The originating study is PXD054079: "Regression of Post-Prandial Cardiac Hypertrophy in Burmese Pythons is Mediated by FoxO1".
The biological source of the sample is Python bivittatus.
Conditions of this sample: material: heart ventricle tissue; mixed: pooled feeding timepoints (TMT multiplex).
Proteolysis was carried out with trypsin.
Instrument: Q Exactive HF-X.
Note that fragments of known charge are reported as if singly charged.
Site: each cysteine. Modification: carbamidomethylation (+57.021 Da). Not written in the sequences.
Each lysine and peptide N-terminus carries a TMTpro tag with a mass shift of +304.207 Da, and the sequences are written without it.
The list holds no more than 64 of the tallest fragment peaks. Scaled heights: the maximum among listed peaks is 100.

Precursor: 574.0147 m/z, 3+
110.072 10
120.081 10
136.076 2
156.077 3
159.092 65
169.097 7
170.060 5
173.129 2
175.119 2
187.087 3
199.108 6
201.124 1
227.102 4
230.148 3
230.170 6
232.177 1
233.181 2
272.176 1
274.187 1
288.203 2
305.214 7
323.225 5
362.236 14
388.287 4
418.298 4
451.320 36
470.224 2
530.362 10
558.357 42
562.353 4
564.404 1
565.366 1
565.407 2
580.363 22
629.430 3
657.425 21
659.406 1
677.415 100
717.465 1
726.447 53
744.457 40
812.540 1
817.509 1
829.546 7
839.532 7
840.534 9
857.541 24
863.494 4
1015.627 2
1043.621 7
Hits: {"GPVVSLWPEK": "99%"}
Mods: only the fixed ones
Theoretical neutral mass: 1719.0216 Da
Bonds covered: 8 of 9
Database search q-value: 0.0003
Protein match: glycerophosphocholine cholinephosphodiesterase (ENPP6, A0A9F2QW06)
Neutral mass: 1719.022 Da
Residues the ladder does not order: P2-V3
What each peak is: imm. W = 159.092 | internal-SL-CO = 173.129 | internal-PE-CO = 199.108 | internal-SL = 201.124 | internal-PE = 227.102 | cleaved tag = 305.214 | b1+ = 362.236 | y1+ = 451.320 | a3+ = 530.362 | b3+ = 558.357 | y2-H2O+ = 562.353 | y2+ = 580.363 | a4+ = 629.430 | b4+ = 657.425 | y3-H2O+ = 659.406 | y3+ = 677.415 | b5-H2O+ = 726.447 | b5+ = 744.457 | a6+ = 829.546 | b6-H2O+ = 839.532 | b6+ = 857.541 | y4+ = 863.494 | a7+ = 1015.627 | b7+ = 1043.621